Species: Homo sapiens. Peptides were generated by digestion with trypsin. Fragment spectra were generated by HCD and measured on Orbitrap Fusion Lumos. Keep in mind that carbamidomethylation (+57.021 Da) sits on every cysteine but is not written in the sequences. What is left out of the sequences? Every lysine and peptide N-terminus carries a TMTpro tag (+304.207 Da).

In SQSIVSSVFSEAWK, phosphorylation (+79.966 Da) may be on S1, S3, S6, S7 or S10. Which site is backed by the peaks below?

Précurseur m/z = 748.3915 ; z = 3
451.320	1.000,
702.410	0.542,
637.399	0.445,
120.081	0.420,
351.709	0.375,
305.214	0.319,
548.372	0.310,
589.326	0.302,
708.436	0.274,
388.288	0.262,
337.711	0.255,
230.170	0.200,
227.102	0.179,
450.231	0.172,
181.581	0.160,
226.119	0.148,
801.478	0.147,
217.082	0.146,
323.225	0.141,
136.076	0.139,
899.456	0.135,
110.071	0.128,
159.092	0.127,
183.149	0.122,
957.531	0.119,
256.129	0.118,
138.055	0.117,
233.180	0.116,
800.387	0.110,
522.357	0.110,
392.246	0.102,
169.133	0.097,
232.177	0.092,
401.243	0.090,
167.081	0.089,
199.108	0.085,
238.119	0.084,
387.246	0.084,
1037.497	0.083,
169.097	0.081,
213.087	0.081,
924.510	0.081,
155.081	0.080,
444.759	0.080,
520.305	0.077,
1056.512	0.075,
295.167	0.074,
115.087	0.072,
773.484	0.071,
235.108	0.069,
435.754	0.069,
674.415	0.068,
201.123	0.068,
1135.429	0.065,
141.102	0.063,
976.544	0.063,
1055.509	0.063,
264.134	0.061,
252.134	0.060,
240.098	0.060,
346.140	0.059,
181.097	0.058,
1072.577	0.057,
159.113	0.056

The fragment evidence, b1 at 392.246 and b2 at 520.305, agrees with S3 but not with S1. b4 at 800.387 and b5 at 899.456 can be matched with the modification on S3, but not with it on S6. Agreement with b4 at 800.387 and b5 at 899.456 is found for S3 but not for S7. The modification sits at S3, so the peptide is SQS(+79.97)IVSSVFSEAWK.

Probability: 99%
What each peak is:
120.08	imm. F
159.09	imm. W
217.08	int(SE)
235.11	int(FS)
305.21	cleaved tag
392.25	b1
451.32	y1
520.31	b2
589.33	b3-H3PO4
637.40	y2
702.41	b4-H3PO4
708.44	y3
800.39	b4
801.48	b5-H3PO4
899.46	b5
924.51	y5
1055.51	b7-H2O
1056.51	b7-H2O isotope